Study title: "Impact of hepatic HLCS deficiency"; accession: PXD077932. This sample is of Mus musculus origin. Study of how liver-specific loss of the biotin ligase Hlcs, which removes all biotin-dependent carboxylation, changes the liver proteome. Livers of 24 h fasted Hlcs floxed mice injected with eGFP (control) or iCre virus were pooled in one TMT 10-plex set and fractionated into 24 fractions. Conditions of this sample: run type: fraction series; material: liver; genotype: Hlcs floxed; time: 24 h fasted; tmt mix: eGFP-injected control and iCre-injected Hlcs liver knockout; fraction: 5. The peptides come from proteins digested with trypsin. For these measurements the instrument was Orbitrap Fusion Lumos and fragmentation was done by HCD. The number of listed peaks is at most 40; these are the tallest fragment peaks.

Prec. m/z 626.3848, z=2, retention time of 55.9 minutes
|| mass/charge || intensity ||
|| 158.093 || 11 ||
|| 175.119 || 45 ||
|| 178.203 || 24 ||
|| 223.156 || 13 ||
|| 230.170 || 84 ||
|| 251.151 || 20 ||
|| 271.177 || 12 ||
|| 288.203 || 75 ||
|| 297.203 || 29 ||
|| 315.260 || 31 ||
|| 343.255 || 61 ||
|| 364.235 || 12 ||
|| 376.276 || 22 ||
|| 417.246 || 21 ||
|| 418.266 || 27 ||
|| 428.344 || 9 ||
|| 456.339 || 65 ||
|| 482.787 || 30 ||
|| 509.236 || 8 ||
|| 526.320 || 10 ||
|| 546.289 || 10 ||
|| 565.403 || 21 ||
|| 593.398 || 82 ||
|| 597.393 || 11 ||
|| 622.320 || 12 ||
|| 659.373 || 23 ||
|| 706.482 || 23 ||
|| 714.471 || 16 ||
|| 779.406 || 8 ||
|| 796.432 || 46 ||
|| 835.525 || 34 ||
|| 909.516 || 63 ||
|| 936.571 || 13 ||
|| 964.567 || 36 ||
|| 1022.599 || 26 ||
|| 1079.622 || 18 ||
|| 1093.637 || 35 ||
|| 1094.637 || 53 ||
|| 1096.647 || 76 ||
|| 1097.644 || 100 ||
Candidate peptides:
1. (+229.16)-LLHIEELR	99%
PTMs: a TMT 6/10/11-plex tag on the N-terminus
Elemental formula: C54[13C]4H99N14[15N]O15
Monoisotopic mass: 1250.7550 Da
Mass error: +0.1 ppm
Matched intensity: 67%
Backbone bonds with an ion: 7 of 7
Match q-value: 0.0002
Source protein: RNA transcription, translation and transport factor protein (RTRAF, Q9CQE8)
Residues: 206-213
Organism: Mus musculus
Precursor neutral mass: 1250.755 Da
Interpreted peaks: y1-NH3+ 158.093, y1+ 175.119, internal-LH-CO 223.156, whole tag 230.170, internal-LH 251.151, y2-NH3+ 271.177, y2+ 288.203, a1+ 315.260, b1+ 343.255, internal-LHI 364.235, y3+ 417.246, b5++ 418.266, a2+ 428.344, b2+ 456.339, b6++ 482.787, internal-HIEE 509.236, y4+ 546.289, a3+ 565.403, b3+ 593.398, y5+ 659.373, b4+ 706.482, y6-NH3+ 779.406, y6+ 796.432, b5+ 835.525, y7+ 909.516, a6+ 936.571, b6+ 964.567